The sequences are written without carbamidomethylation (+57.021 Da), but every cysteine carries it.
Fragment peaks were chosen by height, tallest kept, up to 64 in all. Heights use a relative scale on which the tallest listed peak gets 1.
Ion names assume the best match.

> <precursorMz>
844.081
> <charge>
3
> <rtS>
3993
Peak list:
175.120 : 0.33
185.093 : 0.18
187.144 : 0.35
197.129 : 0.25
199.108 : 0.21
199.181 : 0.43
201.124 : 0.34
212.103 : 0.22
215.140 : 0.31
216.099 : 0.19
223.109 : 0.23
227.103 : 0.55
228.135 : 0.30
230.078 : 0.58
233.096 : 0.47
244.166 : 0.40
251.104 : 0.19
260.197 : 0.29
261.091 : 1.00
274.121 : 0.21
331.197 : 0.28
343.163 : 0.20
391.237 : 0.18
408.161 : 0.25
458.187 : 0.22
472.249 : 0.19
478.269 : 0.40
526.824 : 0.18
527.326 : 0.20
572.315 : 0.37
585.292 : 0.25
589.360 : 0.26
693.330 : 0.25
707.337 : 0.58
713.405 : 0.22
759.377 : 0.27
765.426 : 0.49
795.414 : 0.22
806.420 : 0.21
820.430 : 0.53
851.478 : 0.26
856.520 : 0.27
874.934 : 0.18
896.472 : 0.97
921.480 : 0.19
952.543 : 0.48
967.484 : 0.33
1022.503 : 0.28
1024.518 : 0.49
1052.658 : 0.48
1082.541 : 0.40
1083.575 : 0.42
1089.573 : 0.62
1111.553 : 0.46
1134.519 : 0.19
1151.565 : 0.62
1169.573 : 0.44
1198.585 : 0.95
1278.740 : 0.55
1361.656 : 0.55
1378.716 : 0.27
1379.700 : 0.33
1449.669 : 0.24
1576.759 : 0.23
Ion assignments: 260.197 y2+ | 391.237 y3+ | 478.269 y4+ | 707.337 y6+ | 820.430 y7+ | 967.484 y8+ | 1024.518 y9+ | 1111.553 y10+ | 1198.585 y11+ | 1361.656 y12+ | 201.124 b2+ | 472.249 b4+ | 765.426 b7+ | 896.472 b8+ | 1082.541 b9+ | 1169.573 b10+ | 585.292 b10++ | 1151.565 b10-H2O+ | 343.163 internal IND
Candidates, best first:
#1 TVDRPPVMWSYSSGFINDSMIK (firm)
Chemical formula: C113H172N28O34S2 | Theoretical neutral mass: 2529.2032 Da | Cleavages seen: 15 of 21 | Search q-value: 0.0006 | Precursor neutral mass: 2529.221 Da

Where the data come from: Cleavage enzyme: trypsin. The experiment used HCD for fragmentation.